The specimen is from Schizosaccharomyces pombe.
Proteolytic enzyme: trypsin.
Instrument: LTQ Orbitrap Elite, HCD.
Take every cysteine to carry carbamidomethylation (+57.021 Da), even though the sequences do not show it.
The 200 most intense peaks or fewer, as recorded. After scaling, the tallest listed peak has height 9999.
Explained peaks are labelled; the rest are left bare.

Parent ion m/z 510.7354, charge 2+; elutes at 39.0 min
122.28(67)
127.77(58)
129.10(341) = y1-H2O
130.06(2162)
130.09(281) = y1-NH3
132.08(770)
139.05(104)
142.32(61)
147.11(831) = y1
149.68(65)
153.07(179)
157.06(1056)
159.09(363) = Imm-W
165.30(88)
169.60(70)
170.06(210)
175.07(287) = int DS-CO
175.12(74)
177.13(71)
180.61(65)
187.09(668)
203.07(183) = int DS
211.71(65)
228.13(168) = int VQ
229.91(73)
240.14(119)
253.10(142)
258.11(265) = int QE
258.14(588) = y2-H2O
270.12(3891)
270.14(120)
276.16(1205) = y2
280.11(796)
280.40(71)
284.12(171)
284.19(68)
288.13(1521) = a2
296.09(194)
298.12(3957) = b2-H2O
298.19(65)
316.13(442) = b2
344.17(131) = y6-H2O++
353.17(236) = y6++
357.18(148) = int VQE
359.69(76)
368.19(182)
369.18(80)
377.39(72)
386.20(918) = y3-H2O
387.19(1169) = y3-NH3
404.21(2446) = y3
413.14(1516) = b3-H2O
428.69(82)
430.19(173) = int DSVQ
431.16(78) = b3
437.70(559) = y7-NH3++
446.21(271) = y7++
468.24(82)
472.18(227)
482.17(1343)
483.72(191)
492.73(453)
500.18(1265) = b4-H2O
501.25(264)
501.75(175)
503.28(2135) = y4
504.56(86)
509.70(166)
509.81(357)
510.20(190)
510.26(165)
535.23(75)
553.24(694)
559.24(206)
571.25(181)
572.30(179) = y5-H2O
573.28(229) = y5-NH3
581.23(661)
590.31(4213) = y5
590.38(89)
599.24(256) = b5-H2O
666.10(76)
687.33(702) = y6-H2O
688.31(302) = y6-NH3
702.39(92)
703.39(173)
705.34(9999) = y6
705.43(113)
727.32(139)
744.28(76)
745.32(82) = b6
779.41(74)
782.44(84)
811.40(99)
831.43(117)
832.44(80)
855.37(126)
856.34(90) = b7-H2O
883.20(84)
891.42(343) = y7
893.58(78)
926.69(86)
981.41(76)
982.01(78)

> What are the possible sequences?
  EWDSVQEK (confident)

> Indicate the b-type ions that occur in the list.
b2, b3 and b6.